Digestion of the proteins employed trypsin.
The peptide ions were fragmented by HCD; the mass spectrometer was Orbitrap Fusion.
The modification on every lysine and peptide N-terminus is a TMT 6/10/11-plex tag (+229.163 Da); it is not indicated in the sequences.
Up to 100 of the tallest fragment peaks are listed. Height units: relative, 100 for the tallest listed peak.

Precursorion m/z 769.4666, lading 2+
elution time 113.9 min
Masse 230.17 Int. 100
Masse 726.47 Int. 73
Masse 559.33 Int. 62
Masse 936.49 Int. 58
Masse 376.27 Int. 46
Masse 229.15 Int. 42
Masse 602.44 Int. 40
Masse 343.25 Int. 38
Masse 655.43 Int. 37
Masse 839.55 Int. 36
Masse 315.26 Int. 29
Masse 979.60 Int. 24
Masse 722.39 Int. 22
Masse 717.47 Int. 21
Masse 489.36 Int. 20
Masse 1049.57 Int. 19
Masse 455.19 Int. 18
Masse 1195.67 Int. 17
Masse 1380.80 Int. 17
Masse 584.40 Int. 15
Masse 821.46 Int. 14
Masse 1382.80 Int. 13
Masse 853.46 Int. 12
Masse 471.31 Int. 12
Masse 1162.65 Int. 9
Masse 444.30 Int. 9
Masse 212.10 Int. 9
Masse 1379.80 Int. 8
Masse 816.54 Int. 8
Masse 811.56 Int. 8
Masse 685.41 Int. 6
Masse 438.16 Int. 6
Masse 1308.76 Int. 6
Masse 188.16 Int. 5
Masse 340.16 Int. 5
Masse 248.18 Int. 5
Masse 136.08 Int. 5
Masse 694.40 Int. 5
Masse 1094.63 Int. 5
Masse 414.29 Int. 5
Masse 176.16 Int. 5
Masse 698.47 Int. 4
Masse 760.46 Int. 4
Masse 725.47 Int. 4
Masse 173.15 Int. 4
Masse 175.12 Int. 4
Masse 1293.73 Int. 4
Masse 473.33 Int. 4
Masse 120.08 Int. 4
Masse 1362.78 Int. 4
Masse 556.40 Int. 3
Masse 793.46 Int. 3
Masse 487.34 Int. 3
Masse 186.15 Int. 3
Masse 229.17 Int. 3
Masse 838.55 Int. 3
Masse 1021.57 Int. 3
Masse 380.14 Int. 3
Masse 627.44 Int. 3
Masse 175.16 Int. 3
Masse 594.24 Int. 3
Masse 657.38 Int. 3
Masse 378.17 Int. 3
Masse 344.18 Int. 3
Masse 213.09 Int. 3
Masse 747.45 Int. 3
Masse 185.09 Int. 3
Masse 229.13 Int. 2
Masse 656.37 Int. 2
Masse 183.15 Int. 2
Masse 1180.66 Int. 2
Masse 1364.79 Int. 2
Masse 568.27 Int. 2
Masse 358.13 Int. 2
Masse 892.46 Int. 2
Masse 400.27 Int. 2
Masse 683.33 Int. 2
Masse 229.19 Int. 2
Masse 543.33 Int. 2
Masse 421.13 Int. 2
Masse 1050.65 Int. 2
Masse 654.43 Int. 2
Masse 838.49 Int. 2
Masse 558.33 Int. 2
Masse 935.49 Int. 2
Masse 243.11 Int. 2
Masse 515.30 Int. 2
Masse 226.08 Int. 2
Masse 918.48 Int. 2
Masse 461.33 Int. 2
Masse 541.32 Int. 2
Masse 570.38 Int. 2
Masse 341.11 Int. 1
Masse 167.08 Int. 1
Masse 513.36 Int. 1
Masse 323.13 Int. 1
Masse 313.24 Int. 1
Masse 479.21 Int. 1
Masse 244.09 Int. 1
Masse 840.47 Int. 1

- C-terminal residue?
  Residue: lysine (K).

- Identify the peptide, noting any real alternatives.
  ITDYVDLLK
P(correct): 0.99
Alternatives: nothing close

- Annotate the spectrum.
  immonium Y = 136.08 | intact tag = 230.17 | a1 = 315.26 | b1 = 343.25 | y1 = 376.27 | internal DYV = 378.17 | internal TDY = 380.14 | b2 = 444.30 | internal TDYV = 479.21 | y2 = 489.36 | b3-H2O = 541.32 | b3 = 559.33 | y3 = 602.44 | a4 = 694.40 | y4 = 717.47 | b4 = 722.39 | precursor-H2O²⁺ = 760.46 | a5 = 793.46 | y5 = 816.54 | b5 = 821.46 | b6-H2O = 918.48 | b6 = 936.49 | y6 = 979.60 | a7 = 1021.57 | b7 = 1049.57 | y7 = 1094.63 | b8 = 1162.65 | y8 = 1195.67